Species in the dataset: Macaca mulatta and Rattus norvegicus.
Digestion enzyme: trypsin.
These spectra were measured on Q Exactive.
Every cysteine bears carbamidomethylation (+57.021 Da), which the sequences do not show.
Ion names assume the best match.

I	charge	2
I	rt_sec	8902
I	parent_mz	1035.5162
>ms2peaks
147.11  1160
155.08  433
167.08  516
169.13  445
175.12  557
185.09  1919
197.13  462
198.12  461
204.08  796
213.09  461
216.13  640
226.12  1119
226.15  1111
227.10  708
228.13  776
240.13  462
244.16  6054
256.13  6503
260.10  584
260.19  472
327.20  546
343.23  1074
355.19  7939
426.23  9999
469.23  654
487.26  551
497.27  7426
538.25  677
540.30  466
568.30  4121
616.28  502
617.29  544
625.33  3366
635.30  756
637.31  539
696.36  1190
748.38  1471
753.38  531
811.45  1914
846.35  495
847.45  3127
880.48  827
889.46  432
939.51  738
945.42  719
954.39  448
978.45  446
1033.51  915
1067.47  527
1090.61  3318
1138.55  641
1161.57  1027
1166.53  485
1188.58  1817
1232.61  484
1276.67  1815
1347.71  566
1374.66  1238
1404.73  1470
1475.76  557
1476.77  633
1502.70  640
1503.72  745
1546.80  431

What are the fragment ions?
147.11	y1 +K
244.16	y2 +P
343.23	y3 +V
811.45	y7
978.45	y8 +S(+79.97)
1188.58	y10 +PL
1502.70	y14
185.09	b2 +(+42.01)-AA
256.13	b3 +A
355.19	b4 +V
426.23	b5 +A
497.27	b6 +A
568.30	b7 +A
625.33	b8 +G
696.36	b9 +A
753.38	b10 +G
226.15	y2-H2O
880.48	y8-H3PO4
1090.61	y10-H3PO4
1276.67	y12-H3PO4
1347.71	y13-H3PO4
1404.73	y14-H3PO4
1475.76	y15-H3PO4
1546.80	y16-H3PO4
167.08	b2-H2O
228.13	a3
327.20	a4
169.13	internal-VP-CO
197.13	internal-VP
227.10	internal-EP
469.23	internal-PEEL
1476.77	y15-H3PO4 13C

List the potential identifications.
(+42.01)-AAAVAAAGAGEPLS(+79.97)PEELVPK - 0.99